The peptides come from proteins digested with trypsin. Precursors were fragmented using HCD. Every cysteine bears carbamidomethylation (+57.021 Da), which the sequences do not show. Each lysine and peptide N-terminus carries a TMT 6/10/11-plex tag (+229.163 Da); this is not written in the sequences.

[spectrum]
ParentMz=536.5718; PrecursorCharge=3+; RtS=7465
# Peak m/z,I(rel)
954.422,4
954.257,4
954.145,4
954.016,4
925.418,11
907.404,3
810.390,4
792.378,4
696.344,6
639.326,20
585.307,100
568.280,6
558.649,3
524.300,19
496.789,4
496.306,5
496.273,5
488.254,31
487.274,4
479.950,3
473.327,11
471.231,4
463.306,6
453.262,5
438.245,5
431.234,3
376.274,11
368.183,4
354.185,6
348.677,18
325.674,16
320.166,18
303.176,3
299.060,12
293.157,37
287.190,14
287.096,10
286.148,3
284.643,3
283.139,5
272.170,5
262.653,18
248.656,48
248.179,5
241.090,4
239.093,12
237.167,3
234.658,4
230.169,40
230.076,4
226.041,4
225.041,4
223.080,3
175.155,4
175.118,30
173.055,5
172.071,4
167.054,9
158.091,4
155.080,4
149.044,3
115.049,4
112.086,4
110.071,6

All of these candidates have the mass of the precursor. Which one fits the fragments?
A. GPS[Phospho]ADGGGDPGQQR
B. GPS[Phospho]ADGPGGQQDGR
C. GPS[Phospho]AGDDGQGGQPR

Best fit: A

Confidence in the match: 99%
Fragment ions:
* 112.086 = imm(R-NH3)
* 115.049 = internal GG
* 155.080 = internal PG
* 158.091 = y1-NH3
* 172.071 = internal GGG
* 173.055 = internal DG
* 175.118 = y1
* 230.076 = internal DGG
* 230.169 = whole tag
* 283.139 = internal PGQ
* 284.643 = y5-NH3++
* 286.148 = y2-NH3
* 287.096 = internal DGGG
* 287.190 = b1
* 293.157 = y5++
* 303.176 = y2
* 431.234 = y3
* 453.262 = b3-H3PO4
* 471.231 = y4-NH3
* 488.254 = y4
* 524.300 = b4-H3PO4
* 568.280 = y5-NH3
* 585.307 = y5
* 639.326 = b5-H3PO4
* 696.344 = b6-H3PO4
* 810.390 = b8-H3PO4
* 925.418 = b9-H3PO4